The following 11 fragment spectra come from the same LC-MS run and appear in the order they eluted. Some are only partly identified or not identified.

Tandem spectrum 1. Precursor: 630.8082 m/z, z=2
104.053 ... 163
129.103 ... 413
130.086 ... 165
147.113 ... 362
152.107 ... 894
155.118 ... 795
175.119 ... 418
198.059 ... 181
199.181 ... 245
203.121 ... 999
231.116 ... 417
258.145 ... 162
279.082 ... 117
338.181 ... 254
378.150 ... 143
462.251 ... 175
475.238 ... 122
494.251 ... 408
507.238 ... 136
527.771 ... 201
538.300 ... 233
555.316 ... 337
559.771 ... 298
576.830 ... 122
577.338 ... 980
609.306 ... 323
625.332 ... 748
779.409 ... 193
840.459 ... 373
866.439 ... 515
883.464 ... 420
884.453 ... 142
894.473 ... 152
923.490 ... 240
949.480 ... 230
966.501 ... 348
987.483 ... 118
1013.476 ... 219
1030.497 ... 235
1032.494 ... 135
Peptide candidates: none found

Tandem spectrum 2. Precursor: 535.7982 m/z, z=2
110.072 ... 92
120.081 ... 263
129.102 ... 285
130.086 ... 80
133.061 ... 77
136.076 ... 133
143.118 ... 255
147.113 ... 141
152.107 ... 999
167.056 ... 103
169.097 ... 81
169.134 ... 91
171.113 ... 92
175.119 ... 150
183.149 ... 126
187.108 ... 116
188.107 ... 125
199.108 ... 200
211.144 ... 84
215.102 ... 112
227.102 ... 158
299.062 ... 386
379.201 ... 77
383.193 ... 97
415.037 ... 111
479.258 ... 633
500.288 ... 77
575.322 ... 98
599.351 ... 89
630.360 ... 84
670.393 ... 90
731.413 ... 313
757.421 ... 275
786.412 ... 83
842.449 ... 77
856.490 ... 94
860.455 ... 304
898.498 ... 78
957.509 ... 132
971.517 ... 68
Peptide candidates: {"VDVSAVK[Crotonyl]ER": "95%"}
What each peak is: 175.119 = y1; 187.108 = a2; 215.102 = b2; 383.193 = b4-H2O; 500.288 = y3; 599.351 = y4; 670.393 = y5; 757.421 = y6; 856.490 = y7; 971.517 = y8

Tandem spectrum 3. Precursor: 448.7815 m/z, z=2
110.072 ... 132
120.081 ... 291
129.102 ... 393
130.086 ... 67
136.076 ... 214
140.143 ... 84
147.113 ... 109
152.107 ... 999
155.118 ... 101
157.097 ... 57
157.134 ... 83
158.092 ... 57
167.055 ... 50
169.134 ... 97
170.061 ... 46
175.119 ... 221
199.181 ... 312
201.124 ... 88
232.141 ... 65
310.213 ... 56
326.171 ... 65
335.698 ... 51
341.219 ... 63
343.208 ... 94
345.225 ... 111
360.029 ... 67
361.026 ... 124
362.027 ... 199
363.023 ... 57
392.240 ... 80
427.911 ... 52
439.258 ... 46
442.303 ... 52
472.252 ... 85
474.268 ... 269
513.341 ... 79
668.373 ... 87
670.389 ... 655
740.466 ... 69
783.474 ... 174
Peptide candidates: {"IIK[Crotonyl]EIGR": "98%"}
What each peak is: 158.092 = y1-NH3; 175.119 = y1; 199.181 = a2; 232.141 = y2; 335.698 = y5^2; 345.225 = y3; 392.240 = y6^2; 439.258 = internal IK[Crotonyl]E; 474.268 = y4; 670.389 = y5; 783.474 = y6

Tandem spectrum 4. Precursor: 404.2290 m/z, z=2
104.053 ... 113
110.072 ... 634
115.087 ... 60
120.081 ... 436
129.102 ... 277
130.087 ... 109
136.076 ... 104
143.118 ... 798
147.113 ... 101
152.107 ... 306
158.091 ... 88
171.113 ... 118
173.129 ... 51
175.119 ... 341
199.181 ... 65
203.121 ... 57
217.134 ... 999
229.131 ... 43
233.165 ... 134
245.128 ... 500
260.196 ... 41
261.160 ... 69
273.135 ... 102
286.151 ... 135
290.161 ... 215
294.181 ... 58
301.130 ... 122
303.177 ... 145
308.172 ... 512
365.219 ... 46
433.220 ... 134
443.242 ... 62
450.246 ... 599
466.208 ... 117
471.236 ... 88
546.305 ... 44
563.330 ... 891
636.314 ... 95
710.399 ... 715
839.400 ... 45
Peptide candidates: {"PFIFGAR": "90%"}
What each peak is: 120.081 = immonium F; 158.091 = y1-NH3; 175.119 = y1; 217.134 = a2; 229.131 = y2-NH3; 233.165 = internal FI-CO; 245.128 = b2; 261.160 = internal FI; 286.151 = y3-NH3; 303.177 = y3; 433.220 = y4-NH3; 450.246 = y4; 546.305 = y5-NH3; 563.330 = y5; 710.399 = y6

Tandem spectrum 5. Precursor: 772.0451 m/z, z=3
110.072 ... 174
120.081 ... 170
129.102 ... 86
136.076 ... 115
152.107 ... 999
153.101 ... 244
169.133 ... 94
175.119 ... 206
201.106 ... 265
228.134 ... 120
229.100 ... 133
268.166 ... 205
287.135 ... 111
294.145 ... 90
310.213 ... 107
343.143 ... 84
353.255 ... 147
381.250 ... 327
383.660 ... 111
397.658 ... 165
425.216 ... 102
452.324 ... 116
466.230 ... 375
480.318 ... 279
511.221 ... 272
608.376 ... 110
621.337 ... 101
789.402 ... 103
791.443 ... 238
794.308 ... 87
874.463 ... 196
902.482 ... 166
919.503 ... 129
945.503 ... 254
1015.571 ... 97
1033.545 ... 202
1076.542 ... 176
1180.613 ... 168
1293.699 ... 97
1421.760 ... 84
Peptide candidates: {"[Acetyl]-M[Oxidation]DMESQKILFALSTPM[Oxidation]EIR": "35%", "[Acetyl]-MDM[Oxidation]ESQKILFALSTPM[Oxidation]EIR": "35%", "something else": "30%"}
Positional isomers that this scan does not fully resolve.
What each peak is for the first candidate: 120.081 = immonium F; 175.119 = y1; 425.216 = y7^2; 511.221 = b8^2; 1033.545 = y9; 1180.613 = y10; 1293.699 = y11

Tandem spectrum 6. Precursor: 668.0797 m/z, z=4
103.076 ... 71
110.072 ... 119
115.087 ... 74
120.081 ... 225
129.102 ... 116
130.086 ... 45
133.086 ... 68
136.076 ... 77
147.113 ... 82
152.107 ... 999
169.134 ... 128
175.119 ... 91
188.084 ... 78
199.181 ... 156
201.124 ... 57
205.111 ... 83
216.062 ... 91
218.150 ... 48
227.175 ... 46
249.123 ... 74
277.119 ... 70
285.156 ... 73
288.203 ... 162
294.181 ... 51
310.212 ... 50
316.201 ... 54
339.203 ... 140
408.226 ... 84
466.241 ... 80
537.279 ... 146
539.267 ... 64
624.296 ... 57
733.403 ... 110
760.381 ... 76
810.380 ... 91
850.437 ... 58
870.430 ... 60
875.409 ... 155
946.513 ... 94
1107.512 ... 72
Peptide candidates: {"AAK[Crotonyl]FSDEIGGHLMSGHIMTTAEVAK": "60%", "something else": "40%"}
What each peak is: 110.072 = immonium H; 115.087 = a2; 120.081 = immonium F; 129.102 = y1-H2O; 130.086 = y1-NH3; 147.113 = y1; 201.124 = y2-NH3; 218.150 = y2; 339.203 = b3; 850.437 = y8; 870.430 = y17^2

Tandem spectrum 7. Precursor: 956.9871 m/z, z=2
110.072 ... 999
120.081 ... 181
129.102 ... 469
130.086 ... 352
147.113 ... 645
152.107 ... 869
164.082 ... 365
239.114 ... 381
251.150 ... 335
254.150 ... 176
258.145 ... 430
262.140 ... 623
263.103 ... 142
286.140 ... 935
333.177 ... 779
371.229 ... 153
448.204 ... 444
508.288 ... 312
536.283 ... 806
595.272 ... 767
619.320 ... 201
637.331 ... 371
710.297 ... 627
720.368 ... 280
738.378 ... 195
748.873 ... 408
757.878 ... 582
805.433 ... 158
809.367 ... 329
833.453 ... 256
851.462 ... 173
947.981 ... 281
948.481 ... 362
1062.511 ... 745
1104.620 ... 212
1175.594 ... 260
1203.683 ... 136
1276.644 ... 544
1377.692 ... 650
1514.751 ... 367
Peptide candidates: not identified

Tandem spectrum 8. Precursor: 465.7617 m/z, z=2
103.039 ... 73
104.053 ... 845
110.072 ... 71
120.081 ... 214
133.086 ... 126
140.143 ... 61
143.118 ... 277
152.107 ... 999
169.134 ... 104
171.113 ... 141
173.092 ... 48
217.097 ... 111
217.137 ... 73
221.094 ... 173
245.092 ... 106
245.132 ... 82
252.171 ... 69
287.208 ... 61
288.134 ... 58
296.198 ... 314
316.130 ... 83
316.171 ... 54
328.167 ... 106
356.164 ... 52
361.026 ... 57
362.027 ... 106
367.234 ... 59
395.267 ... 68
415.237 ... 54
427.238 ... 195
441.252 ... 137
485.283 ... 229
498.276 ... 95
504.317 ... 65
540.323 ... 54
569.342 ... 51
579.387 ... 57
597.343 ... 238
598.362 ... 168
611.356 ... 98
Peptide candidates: {"AVVK[Crotonyl]MLMA": "50%", "something else": "50%"}
What each peak is: 104.053 = immonium M; 143.118 = a2; 171.113 = b2; 221.094 = y2; 252.171 = b3-H2O; 316.171 = y3-H2O; 395.267 = internal VVK[Crotonyl]; 427.238 = internal VK[Crotonyl]M; 441.252 = internal K[Crotonyl]ML; 540.323 = internal VK[Crotonyl]ML; 597.343 = b5

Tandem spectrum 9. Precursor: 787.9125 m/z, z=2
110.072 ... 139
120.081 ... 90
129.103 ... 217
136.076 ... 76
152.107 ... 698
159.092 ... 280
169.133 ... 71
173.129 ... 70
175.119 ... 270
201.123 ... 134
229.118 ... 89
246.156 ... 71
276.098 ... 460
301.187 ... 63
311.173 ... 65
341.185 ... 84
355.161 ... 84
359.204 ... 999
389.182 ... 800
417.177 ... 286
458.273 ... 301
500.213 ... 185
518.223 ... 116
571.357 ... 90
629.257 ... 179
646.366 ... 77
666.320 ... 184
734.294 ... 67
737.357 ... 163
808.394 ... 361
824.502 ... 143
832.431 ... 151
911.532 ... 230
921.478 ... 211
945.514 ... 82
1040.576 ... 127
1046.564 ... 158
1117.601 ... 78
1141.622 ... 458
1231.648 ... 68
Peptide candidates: {"DLSDVTLGQFAGK[Crotonyl]R": "25%", "something else": "75%"}
What each peak is: 120.081 = immonium F; 175.119 = y1; 201.123 = a2; 229.118 = b2; 646.366 = y5

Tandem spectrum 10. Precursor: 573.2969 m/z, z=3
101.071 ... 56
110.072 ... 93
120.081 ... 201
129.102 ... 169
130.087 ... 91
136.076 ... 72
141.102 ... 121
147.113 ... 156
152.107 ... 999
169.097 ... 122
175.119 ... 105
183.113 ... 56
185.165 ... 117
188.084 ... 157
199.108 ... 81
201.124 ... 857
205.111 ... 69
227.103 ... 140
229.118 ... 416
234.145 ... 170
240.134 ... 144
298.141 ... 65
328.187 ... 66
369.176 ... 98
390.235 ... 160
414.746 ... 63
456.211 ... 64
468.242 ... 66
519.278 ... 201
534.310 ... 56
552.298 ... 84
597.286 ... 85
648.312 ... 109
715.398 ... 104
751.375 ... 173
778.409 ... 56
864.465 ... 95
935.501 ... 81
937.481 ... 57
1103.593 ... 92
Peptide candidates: no confident match

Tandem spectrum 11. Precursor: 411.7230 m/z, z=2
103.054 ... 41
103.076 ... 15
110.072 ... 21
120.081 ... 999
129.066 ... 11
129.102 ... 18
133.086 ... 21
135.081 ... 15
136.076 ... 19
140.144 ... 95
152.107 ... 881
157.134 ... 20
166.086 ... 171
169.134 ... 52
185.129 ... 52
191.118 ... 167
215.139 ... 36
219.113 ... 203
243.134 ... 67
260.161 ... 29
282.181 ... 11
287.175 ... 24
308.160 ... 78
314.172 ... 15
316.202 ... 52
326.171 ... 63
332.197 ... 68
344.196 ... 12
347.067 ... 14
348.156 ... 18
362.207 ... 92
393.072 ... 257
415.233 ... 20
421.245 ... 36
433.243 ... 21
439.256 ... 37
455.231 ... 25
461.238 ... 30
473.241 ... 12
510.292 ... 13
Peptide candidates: unknown

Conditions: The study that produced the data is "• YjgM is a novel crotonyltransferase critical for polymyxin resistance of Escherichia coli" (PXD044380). Derived from Escherichia coli. The study asks whether lysine crotonylation occurs in Escherichia coli and how the crotonyltransferase YjgM affects polymyxin resistance through crotonylation of PmrA. Crotonylated peptides were enriched from whole-cell protein digests and analysed by LC-MS/MS. Only one wild-type run is deposited here. Whole-cell protein digested with trypsin; crotonyl-lysine peptides enriched with anti-crotonyl resin; nanoLC on a 15 cm C18 column with a 40 min gradient; NSI Q Exactive Plus MS/MS. Experimental condition: material: whole-cell protein; genotype: wild type; extract: crotonyl-lysine peptide enrichment. Protein cleavage by trypsin. The spectra were recorded with HCD fragmentation.